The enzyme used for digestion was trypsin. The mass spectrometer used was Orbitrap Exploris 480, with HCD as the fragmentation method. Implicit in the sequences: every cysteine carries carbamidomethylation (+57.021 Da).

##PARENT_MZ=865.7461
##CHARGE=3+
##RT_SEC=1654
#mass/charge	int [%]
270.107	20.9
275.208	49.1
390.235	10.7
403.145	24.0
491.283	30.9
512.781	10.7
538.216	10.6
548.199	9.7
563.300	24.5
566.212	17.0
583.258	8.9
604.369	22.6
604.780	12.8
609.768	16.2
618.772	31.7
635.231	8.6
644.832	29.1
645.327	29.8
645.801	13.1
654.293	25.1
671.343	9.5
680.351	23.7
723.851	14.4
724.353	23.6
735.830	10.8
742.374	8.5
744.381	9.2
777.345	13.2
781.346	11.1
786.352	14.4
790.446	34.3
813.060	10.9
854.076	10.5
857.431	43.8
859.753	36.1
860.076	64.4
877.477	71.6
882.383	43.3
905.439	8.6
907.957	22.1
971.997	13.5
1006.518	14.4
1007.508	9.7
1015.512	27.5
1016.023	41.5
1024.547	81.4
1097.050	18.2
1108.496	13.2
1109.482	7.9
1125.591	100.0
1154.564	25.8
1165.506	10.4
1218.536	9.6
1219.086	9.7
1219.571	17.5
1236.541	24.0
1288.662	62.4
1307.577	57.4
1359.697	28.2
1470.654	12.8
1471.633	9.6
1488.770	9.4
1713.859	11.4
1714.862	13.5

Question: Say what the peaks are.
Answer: y2 +KK (275.208) | y3 +D (390.235) | y4 +T (491.283) | y5 +L (604.369) | y6 +W (790.446) | y7 +S (877.477) | y8 +F (1024.547) | y8^2+ (512.781) | y9 +T (1125.591) | y9^2+ (563.300) | y10 +Y (1288.662) | y10^2+ (644.832) | y11 +A (1359.697) | y11^2+ (680.351) | y13^2+ +GA (744.381) | y15 +PE (1713.859) | y15^2+ (857.431) | y16^2+ +T (907.957) | y17^2+ +K (971.997) | y18^2+ +S (1015.512) | y19^2+ +Y (1097.050) | y20^2+ +D (1154.564) | y21^2+ +E (1219.086) | y21^3+ (813.060) | b4 (403.145) | b5 +Y (566.212) | b7 +SK (781.346) | b8 +T (882.383) | b10 +PE (1108.496) | b11 +G (1165.506) | b11^2+ (583.258) | b12 +A (1236.541) | b12^2+ (618.772) | b13 +A (1307.577) | b13^2+ (654.293) | b14 +Y (1470.654) | b14^2+ (735.830) | b15^2+ +T (786.352) | y8-17 (1007.508) | y11-18^2+ (671.343) | b3-18 (270.107) | b5-18 (548.199) | b6-18 (635.231) | b12-18 (1218.536) | b12-18^2+ (609.768) | b15-18^2+ (777.345) | a5 (538.216) | p-18^3+ (859.753) | p-17^3+ (860.076) | y18^2+ isotope (1016.023) | y15 isotope (1714.862)

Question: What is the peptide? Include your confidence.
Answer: GTEDYSKTPEGAAYTFSWLTDKK
How sure: 99%
Alternative assignments: none found